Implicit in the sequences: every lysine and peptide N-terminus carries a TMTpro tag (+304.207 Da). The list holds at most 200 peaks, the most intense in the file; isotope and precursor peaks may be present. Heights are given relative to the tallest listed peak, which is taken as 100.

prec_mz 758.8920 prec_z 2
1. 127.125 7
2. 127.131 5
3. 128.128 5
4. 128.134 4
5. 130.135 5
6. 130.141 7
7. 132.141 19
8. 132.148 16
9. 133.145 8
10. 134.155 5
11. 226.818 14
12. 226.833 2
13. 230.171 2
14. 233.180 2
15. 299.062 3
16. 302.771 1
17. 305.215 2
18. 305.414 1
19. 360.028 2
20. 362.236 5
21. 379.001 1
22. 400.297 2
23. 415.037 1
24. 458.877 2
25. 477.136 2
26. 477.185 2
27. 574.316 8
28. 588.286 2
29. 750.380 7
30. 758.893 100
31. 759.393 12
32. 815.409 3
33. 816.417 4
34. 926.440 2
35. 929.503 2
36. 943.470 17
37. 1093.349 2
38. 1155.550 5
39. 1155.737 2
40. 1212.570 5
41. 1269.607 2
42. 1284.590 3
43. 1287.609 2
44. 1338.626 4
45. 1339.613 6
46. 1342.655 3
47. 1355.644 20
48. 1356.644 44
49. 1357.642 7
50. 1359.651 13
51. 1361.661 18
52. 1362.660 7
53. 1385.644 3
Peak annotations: y6 = 588.286, y8 = 815.409, y9 = 943.470, y11 = 1155.550, b1 = 362.236, b3 = 574.316, b5 = 816.417, b6 = 929.503, b11 = 1342.655, y9-NH3 = 926.440, precursor-NH3^2+ = 750.380, precursor^2+ = 758.893, tag ion = 305.215, tag reporter = 127.125, tag reporter = 127.131, tag reporter = 128.128, tag reporter = 128.134, tag reporter = 130.135, tag reporter = 130.141, tag reporter = 132.141, tag reporter = 132.148, tag reporter = 133.145, tag reporter = 134.155, precursor^2+ M+1 = 759.393
Top hit: GPDQNLANGGNR [0.99]
Mods: only the fixed ones | Molecular formula: C55[13C]7H102N20[15N]2O22 | Monoisotopic mass: 1515.7715 Da | Mass error: -1.3 ppm | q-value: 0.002 | Source protein: Uncharacterized protein (Bd1240, Q6MNK8) | Residues: 51-62 | Taxon: Bdellovibrio bacteriovorus | Precursor neutral mass: 1515.769 Da | Order taken from the database: P2-D3, A7-N11

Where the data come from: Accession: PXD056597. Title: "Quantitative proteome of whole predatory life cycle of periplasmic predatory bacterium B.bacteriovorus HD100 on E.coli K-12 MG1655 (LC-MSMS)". organism=Bdellovibrio bacteriovorus HD100. Recorded for this sample: strain: HD100 and K-12 MG1655; material: cell pellet; genotype: wild type; medium: Ca/HEPES buffer. Cleavage enzyme: trypsin. Tandem mass spectra were obtained on Orbitrap Fusion Lumos.